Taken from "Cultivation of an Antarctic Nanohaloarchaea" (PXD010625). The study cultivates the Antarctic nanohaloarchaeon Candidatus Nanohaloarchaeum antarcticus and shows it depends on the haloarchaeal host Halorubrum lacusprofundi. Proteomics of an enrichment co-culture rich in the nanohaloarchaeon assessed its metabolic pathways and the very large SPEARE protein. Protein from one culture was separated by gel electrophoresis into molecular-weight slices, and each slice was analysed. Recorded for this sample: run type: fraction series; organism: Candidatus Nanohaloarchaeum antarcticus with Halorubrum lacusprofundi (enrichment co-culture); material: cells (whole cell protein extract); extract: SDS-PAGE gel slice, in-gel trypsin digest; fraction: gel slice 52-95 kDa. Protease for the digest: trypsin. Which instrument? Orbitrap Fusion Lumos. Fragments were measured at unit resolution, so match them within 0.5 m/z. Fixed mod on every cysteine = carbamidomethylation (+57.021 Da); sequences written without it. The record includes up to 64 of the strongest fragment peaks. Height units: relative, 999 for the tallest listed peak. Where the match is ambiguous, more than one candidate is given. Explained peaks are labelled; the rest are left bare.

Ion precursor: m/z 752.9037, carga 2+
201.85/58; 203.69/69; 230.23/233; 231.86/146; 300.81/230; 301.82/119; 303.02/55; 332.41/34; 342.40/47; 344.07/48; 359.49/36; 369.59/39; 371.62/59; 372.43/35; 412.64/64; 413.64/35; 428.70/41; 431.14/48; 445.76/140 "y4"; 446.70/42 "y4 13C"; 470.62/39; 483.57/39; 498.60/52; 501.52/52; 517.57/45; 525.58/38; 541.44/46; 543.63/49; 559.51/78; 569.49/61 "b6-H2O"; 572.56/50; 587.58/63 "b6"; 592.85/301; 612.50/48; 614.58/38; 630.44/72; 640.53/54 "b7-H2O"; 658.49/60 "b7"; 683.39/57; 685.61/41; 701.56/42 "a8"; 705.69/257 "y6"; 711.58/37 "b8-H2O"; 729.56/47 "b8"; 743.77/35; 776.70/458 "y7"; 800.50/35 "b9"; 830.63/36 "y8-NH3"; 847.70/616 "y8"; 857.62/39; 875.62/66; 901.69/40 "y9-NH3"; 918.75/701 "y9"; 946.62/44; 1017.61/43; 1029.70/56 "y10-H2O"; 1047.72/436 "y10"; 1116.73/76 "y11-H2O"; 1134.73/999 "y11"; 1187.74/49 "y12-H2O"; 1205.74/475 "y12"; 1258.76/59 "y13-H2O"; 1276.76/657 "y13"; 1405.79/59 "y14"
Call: VEAASEAAALFNALK
Assignment confidence: near certain, 99%
Modified residues: none
Formula: C67H109N17O22
Precursor mass error: -0.3 ppm
Intensity explained: 68%
Cleavages seen: 10 of 14
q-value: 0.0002